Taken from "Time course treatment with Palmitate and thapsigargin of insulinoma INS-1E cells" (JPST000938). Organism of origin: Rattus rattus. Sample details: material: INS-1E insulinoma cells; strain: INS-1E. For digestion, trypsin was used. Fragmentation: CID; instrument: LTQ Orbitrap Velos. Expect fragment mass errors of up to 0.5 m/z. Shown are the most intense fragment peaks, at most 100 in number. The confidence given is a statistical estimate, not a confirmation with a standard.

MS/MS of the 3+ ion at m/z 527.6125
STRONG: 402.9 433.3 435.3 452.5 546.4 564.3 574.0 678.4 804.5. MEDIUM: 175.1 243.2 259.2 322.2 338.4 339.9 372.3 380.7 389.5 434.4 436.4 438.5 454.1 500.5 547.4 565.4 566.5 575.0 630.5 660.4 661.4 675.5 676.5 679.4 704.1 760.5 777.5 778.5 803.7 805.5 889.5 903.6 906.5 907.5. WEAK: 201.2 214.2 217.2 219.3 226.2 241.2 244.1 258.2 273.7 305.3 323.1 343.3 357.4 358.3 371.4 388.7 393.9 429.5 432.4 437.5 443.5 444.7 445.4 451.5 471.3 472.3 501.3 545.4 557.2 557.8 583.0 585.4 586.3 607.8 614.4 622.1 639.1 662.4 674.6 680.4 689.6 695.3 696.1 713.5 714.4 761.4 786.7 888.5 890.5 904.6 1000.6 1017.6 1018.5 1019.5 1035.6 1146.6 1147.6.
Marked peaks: 175.1 -> y1, 322.2 -> y2, 435.3 -> y3, 564.3 -> y4, 678.4 -> y5, 339.9 -> y5++, 777.5 -> y6, 389.5 -> y6++, 906.5 -> y7, 1035.6 -> y8, 433.3 -> b1, 546.4 -> b2, 675.5 -> b3, 338.4 -> b3++, 804.5 -> b4, 402.9 -> b4++, 903.6 -> b5, 452.5 -> b5++, 1017.6 -> b6, 1146.6 -> b7, 574.0 -> b7++, 630.5 -> b8++, 704.1 -> b9++, 660.4 -> y5-H2O, 661.4 -> y5-NH3, 889.5 -> y7-NH3, 500.5 -> b6-H2O++, 434.4 -> b1 iso1, 436.4 -> y3 iso1, 565.4 -> y4 iso1, 662.4 -> y5-NH3 iso1, 676.5 -> b3 iso1, 679.4 -> y5 iso1, 778.5 -> y6 iso1, 805.5 -> b4 iso1, 890.5 -> y7-NH3 iso1, 904.6 -> b5 iso1, 907.5 -> y7 iso1, 1147.6 -> b7 iso1
Peptide: [iTRAQ8plex]-QIEEVNELM[Oxidation]R (confidence 0.99)
Modified residues: an iTRAQ 8-plex tag on the N-terminus and oxidation on M9 | Molecular formula: C59[13C]7H113N18[15N]O23S | Monoisotopic mass: 1579.8183 Da | Mass error: -1.6 ppm | Backbone bonds with an ion: 9 of 9 | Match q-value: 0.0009 | Protein match: DnaJ homolog subfamily C member 2 (Dnajc2, Q7TQ20) | Residues: 414-423 | Observed mass: 1579.816 Da